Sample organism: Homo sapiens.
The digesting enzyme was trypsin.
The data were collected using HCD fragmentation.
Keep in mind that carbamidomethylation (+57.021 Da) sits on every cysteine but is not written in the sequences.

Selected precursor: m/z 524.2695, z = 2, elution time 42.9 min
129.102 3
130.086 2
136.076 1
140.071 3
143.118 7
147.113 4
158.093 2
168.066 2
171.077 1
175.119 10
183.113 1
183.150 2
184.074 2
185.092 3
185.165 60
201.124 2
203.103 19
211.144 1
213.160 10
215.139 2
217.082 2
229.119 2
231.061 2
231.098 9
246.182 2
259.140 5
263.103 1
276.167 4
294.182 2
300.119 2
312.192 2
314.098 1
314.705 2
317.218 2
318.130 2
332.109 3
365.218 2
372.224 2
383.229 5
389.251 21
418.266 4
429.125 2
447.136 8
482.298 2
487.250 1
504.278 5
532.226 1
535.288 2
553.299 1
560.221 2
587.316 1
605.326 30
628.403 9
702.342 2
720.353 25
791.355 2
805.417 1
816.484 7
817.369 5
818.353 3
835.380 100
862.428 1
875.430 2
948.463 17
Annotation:
y(1)-NH3	158.093
y(1)	175.119
a(2)	185.165
internal ID-CO	201.124
b(2)	213.160
internal IT	215.139
internal DT	217.082
internal ID	229.119
internal DD	231.061
y(2)-NH3	259.140
y(2)	276.167
internal DDT-H2O	314.098
internal DDT	332.109
y(3)-NH3	372.224
y(3)	389.251
internal DDTN[+0.9840]	447.136
y(4)-NH3	487.250
y(4)	504.278
y(5)-H2O	587.316
y(5)	605.326
y(6)-H2O	702.342
y(6)	720.353
y(7)-H2O	817.369
y(7)-NH3	818.353
y(7)	835.380
y(8)	948.463
Match: VIDDTN[+0.9840]ITR, probability 0.99
Modified residues: deamidation on N6
Formula: C43H74N12O18
Calculated mass: 1046.5244 Da
Explained intensity: 73%
Backbone bonds with an ion: 8 of 8
From protein: Keratin, type I cytoskeletal 18 (KRT18, P05783)
Species: Homo sapiens
Measured neutral mass: 1046.524 Da
Order taken from the database: none